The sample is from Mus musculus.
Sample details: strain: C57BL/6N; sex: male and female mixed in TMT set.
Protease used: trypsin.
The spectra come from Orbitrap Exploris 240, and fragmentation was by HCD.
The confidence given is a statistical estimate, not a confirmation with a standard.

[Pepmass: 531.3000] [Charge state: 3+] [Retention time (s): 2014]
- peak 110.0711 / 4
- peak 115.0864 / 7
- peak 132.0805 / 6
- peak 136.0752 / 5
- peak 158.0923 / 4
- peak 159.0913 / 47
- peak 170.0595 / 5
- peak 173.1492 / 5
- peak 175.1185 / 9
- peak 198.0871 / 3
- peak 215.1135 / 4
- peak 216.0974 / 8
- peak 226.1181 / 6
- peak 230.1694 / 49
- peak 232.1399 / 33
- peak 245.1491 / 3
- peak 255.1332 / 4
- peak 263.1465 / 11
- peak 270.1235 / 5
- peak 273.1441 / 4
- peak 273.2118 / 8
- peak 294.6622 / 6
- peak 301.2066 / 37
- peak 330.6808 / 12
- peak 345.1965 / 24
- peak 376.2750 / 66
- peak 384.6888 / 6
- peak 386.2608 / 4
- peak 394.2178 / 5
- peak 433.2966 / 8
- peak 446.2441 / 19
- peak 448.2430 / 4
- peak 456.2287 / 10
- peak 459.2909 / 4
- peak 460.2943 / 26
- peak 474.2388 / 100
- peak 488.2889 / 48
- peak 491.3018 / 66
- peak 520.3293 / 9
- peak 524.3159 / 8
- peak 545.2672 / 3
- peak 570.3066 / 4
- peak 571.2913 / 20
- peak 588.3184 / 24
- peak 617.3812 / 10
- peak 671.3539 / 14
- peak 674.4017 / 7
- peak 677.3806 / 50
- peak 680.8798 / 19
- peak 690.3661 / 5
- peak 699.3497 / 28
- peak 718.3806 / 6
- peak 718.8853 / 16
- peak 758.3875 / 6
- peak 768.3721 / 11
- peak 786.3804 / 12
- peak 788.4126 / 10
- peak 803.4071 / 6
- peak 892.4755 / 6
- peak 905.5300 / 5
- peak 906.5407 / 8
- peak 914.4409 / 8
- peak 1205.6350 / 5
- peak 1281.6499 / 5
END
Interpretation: (tmt)-SMLEK(tmt)PTDGR
Confidence in the match: highly likely
Modifications: a TMT 6/10/11-plex tag on the N-terminus and a TMT 6/10/11-plex tag on K5 | Intensity explained: 15% | Bond coverage: 5 of 9 | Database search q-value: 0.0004 | From protein: Angiotensin-converting enzyme (Ace, P09470) | Observed mass: 1590.878 Da
What each peak is:
ion	m/z
y(1)-NH3+	158.0923
y(1)+	175.1185
y(2)-NH3+	215.1135
y(4)-NH3++	216.0974
intact tag	230.1694
y(2)+	232.1399
b(2)+	448.2430
b(5)++	524.3159
y(5)+	545.2672
b(8)++	680.8798
b(4)+	690.3661